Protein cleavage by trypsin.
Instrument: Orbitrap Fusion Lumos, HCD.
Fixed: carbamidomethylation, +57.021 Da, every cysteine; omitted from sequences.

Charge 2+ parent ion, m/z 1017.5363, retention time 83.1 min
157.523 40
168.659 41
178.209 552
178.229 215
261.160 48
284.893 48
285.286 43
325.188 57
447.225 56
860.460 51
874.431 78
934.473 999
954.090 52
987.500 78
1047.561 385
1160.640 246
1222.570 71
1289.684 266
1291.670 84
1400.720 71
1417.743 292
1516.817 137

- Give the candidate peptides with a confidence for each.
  {"LFADAVQELLPQYK[+114.0429]ER": "99%"}

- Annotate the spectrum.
  934.473: y6+
1047.561: y7+
1417.743: y10+
1289.684: y9+
1160.640: y8+
1516.817: y11+
874.431: b8+
1400.720: y10-NH3+
447.225: b4+
261.160: b2+

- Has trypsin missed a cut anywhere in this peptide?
  None present.

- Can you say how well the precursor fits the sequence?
  The calculated m/z is 1017.5364, so the error is -0.1 ppm.

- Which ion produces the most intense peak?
  The ion at m/z 934.473 is y6+, corresponding to the last 6 residues (PQYKER), charge 1+.

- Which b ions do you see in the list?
  b2, b4 and b8.